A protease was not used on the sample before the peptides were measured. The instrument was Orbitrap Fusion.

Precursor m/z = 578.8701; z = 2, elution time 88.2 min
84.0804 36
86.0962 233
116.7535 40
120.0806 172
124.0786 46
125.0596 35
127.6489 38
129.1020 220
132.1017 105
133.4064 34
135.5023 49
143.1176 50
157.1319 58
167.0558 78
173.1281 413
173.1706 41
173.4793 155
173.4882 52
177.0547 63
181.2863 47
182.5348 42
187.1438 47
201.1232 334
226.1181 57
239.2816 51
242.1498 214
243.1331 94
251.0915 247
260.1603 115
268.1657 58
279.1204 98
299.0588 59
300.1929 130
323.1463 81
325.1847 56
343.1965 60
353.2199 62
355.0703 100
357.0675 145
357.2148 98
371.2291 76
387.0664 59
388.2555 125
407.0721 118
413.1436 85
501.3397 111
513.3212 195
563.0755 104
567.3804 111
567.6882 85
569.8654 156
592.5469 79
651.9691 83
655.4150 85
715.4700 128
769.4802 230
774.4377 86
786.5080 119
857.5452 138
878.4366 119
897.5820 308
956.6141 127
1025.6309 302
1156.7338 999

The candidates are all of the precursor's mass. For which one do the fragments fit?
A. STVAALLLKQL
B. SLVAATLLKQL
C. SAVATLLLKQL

Select B (SLVAATLLKQL).

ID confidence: high
Peak labels:
K-NH3 immonium	84.0804
L/I immonium	86.0962
y1	132.1017
a2	173.1281
b2	201.1232
y2-H2O	242.1498
y2-NH3	243.1331
y2	260.1603
b3	300.1929
int. VAAT	343.1965
b4-H2O	353.2199
int. AATL	357.2148
b4	371.2291
y3	388.2555
y4	501.3397
b10^2	513.3212
precursor-H2O^2	569.8654
y6	715.4700
b8	769.4802
y7	786.5080
y8	857.5452
b9	897.5820
y9	956.6141
b10	1025.6309
precursor	1156.7338